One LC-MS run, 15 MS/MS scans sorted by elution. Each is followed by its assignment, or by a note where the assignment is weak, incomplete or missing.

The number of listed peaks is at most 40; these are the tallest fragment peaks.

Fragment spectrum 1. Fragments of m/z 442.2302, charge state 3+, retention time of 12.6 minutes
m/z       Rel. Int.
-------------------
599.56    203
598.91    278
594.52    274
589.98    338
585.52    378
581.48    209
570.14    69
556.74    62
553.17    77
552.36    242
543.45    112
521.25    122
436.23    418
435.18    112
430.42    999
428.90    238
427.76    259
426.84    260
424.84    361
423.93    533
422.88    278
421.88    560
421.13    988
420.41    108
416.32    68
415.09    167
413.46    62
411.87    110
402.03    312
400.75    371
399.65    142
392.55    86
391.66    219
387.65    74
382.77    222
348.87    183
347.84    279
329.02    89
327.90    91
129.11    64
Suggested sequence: HGGYKPTDK(cam)HK
How sure: speculative
Other possibilities: HGGYKPTD(cam)KHK [speculative]; HGGYKPTDKH(cam)K [speculative]; HGGYK(cam)PTDKHK [speculative]
Ion assignments for the leading candidate: 436.23: p-H2O^3+, 589.98: b10^2+, 594.52: y10^2+, 391.66: y6^2+, 415.09: b4, 521.25: b9^2+, 543.45: b5, 129.11: y1-H2O, 556.74: y9-H2O^2+

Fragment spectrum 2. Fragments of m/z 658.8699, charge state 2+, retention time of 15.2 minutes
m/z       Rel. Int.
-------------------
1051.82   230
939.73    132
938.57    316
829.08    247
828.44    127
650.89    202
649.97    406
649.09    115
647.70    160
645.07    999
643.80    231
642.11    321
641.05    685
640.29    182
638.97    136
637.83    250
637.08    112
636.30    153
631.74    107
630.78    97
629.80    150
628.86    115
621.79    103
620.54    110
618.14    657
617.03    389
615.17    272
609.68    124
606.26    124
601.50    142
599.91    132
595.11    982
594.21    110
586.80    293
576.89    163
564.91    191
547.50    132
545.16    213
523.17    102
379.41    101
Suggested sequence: unidentified

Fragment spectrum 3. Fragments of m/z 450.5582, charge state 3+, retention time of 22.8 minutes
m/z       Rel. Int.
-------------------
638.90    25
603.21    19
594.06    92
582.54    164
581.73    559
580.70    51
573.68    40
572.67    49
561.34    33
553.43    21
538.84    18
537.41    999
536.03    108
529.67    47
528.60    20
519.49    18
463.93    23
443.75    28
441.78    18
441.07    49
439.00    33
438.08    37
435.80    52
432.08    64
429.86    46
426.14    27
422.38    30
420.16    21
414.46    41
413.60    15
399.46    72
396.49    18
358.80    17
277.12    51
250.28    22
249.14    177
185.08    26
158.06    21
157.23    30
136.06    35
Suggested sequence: YIFEH(cam)KGNER
How sure: tentative
Other possibilities: YIFEHK(cam)GNER [speculative]; YIFEHKGNE(cam)R [speculative]
Ion assignments for the leading candidate: 537.41: y8^2+, 249.14: a2, 594.06: y9^2+, 277.12: b2, 463.93: y7^2+, 553.43: b4

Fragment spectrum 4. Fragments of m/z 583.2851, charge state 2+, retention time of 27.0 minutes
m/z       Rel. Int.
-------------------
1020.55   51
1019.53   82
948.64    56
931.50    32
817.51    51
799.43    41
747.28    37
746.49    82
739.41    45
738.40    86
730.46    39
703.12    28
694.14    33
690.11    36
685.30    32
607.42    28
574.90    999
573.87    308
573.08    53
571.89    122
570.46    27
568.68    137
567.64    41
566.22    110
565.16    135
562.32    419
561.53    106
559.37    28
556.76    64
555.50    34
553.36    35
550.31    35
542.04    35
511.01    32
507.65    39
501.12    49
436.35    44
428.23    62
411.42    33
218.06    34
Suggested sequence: (carb)-RLDSGSASMAK
How sure: fair
Ion assignments: 573.87: p-H2O^2+, 738.40: y8, 1019.53: b10, 428.23: b3, 817.51: b8, 1020.55: b10 isotope, 739.41: y8 isotope, 436.35: y4, 799.43: b8-H2O, 730.46: b7, 555.50: b5-NH3, 411.42: b3-NH3, 931.50: b9-NH3

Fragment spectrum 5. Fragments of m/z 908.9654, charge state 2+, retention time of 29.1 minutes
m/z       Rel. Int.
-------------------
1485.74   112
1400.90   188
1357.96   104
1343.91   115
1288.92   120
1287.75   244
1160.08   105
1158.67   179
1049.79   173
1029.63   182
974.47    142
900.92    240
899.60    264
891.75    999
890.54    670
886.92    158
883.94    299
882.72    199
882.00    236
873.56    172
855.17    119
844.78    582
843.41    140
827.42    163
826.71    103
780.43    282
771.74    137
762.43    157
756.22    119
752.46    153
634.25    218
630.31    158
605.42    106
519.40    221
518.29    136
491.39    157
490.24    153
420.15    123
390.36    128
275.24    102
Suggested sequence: C(cam)KQLEEE(cam)QQALQKK
How sure: speculative
Other possibilities: C(cam)KQLEEEQQALQK(cam)K [speculative]
Ion assignments for the leading candidate: 1287.75: y10, 1400.90: y11, 1029.63: y8, 1158.67: y9, 974.47: b7, 843.41: y7, 1288.92: y10 isotope, 275.24: y2

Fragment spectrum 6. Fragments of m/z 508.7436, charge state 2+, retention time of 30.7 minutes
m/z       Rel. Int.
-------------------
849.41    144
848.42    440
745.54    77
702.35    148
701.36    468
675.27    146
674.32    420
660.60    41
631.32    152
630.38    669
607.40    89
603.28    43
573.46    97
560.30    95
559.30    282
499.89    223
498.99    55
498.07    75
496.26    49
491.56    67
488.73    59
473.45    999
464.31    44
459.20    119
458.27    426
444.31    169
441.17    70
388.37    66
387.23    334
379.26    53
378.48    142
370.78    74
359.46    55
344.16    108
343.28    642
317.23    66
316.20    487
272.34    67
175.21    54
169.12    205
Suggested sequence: unassigned

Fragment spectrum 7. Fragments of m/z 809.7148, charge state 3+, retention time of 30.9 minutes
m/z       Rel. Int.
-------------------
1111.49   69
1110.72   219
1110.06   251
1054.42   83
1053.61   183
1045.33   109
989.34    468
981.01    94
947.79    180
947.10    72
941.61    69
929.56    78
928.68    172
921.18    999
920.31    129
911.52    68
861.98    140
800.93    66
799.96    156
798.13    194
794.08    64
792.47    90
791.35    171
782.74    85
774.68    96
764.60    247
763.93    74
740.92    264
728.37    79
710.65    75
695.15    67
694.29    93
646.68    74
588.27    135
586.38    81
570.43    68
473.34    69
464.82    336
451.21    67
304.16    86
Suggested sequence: HALEHPEPESEQN(deam)GLERPGSGR
How sure: tentative
Ion assignments: 989.34: y18^2+, 464.82: y9^2+, 1110.06: y20^2+, 1053.61: y19^2+, 928.68: y9, 588.27: b5, 920.31: y17^2+, 694.29: y13^2+, 304.16: b3-H2O, 586.38: y11^2+, 929.56: y9 isotope, 473.34: y5, 451.21: b4

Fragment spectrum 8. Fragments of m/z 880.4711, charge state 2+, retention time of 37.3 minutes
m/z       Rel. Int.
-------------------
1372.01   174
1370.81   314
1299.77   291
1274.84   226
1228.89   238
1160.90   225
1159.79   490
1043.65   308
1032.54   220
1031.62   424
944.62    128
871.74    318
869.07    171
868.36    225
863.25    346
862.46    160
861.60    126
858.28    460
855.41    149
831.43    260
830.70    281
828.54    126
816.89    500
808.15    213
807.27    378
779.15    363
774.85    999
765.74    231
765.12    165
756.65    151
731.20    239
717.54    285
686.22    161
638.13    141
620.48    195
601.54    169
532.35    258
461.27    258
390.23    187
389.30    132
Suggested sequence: VLSGEDKSNIK(cam)AAWGK
How sure: good
Theoretical neutral mass: 1758.9264 Da
Bonds covered: 12 of 15
Stretches of unproven order: V1-L2, G4-E5, G15-K16
Ion assignments: 774.85: y14^2+, 1159.79: y10, 1031.62: y9, 779.15: b14^2+, 871.74: p-H2O^2+, 1370.81: b13, 1043.65: b10, 1299.77: b12, 717.54: y6, 830.70: y7, 461.27: y4, 532.35: y5, 731.20: y13^2+, 1228.89: b11, 765.74: y14-H2O^2+, 1274.84: y11, 1160.90: y10 isotope, 1032.54: y9 isotope, 390.23: y3, 1372.01: b13 isotope, 601.54: b6, 686.22: b13^2+, 638.13: y11^2+, 944.62: y8

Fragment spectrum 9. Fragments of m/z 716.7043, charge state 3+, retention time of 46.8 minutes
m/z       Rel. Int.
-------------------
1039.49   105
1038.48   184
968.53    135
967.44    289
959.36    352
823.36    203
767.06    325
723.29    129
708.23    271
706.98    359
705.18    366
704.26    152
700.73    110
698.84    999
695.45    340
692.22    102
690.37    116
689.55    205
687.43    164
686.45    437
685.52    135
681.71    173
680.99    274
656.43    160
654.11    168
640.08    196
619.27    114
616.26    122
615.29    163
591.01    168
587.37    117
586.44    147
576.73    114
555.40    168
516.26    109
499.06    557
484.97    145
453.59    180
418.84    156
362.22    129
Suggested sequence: RINMAHLC(cam)IAGSHAVNGVAR with an M+1 precursor
How sure: tentative
Other possibilities: RINMAHLC(cam)IAGSHAVN(deam)GVAR [speculative]
Ion assignments for the leading candidate: 686.45: y7, 767.06: b14^2+, 967.44: y10, 823.36: y8, 1038.48: y11, 555.40: b9^2+, 591.01: b10^2+, 687.43: y7 isotope, 615.29: y6, 656.43: y13^2+, 418.84: b7^2+, 968.53: y10 isotope, 723.29: b6, 362.22: b6^2+, 619.27: b11^2+, 516.26: y5, 1039.49: y11 isotope

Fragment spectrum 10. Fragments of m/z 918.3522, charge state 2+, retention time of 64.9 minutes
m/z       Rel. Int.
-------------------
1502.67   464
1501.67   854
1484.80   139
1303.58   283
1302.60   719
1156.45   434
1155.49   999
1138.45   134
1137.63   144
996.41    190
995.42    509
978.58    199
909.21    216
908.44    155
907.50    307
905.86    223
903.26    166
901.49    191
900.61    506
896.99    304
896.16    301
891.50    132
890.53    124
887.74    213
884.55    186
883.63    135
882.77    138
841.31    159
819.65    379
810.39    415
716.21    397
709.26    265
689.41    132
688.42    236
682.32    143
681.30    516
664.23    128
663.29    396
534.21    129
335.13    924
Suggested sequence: not identified

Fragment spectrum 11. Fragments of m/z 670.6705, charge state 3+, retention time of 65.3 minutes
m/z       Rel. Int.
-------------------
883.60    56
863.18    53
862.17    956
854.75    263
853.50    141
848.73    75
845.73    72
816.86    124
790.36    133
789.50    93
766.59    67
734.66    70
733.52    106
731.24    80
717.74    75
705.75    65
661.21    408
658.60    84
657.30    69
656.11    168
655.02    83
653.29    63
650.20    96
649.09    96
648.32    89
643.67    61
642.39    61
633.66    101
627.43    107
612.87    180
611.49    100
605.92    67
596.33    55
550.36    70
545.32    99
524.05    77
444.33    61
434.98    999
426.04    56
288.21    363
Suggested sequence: SSKELEDMNQK(cam)LFDLR
How sure: speculative
Other possibilities: SSKELEDM(cam)NQKLFDLR [speculative]
Ion assignments for the leading candidate: 862.17: b14^2+, 288.21: y2, 854.75: y13^2+, 612.87: y14^3+ or b15^3+, 790.36: y12^2+, 733.52: y11^2+, 611.49: y9^2+, 545.32: b5, 789.50: b7, 731.24: b12^2+, 848.73: y6, 550.36: y4

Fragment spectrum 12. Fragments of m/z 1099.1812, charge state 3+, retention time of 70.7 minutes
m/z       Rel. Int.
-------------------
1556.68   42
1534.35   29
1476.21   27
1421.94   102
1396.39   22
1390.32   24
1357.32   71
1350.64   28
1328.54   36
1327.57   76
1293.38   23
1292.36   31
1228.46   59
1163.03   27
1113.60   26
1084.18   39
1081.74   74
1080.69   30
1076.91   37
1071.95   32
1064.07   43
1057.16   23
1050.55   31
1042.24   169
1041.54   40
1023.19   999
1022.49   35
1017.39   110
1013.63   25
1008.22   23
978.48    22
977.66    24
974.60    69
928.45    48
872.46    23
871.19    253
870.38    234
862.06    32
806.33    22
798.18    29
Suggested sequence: MAQ(-nh3)KEEAAEAAAPASQNGDDLENLEDPEKLK
How sure: speculative
Ion assignments: 870.38: b18^2+, 1327.57: y11, 1041.54: b21^2+, 1328.54: y11 isotope, 1113.60: b11, 1390.32: b27^2+, 1008.22: y18^2+

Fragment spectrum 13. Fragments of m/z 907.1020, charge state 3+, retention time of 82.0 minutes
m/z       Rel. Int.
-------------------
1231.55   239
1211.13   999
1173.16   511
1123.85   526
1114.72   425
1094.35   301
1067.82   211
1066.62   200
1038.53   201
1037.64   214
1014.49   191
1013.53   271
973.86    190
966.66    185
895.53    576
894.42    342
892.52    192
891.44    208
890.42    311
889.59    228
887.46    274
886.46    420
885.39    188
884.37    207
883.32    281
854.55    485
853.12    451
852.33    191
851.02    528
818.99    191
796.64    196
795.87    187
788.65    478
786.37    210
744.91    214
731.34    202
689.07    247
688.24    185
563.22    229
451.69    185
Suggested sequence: GIWHNYDKTFLIW(diox)INEEDHTR
How sure: tentative
Ion assignments: 788.65: y18^3+, 886.46: b7, 883.32: y7-NH3, 887.46: b7 isotope, 1013.53: y8, 1231.55: y9, 744.91: b12^2+, 786.37: y6, 688.24: b11^2+

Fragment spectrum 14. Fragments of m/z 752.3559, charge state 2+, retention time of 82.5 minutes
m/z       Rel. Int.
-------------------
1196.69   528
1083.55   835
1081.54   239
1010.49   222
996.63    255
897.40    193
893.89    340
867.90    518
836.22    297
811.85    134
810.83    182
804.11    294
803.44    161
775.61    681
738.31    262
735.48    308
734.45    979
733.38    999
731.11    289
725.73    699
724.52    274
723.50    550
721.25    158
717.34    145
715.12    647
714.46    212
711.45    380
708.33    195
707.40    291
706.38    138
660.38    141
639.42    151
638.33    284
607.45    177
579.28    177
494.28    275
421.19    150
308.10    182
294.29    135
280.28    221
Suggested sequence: (cam)-SYLSEEMIAEFK
How sure: speculative
Ion assignments: 1083.55: y9, 1196.69: y10, 494.28: y4, 738.31: y6 or a6, 996.63: y8, 1081.54: b9, 1010.49: b8, 280.28: a2, 897.40: b7, 308.10: b2, 607.45: y5, 421.19: b3, 294.29: y2

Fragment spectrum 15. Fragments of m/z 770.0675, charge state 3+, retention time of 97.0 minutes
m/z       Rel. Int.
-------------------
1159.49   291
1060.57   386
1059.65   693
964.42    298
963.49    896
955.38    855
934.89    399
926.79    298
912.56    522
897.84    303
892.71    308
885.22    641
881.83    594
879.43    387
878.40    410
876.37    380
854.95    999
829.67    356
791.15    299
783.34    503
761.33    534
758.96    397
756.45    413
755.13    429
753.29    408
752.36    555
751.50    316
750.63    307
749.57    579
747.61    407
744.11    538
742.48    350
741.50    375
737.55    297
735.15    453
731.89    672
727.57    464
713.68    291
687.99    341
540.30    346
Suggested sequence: AKQIVWNGPVGVFEW(kyn)EAFAR
How sure: speculative
Ion assignments: 1059.65: y8, 885.22: y15^2+, 912.56: y7, 783.34: y6, 735.15: y13^2+, 934.89: y16^2+, 1060.57: y8 isotope

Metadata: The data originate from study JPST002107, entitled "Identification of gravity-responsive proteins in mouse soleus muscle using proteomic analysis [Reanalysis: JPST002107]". Biological source: Mus musculus. The digestion used trypsin. Note that the instrument was LTQ Orbitrap Elite. Fragment tolerance: 0.5 m/z.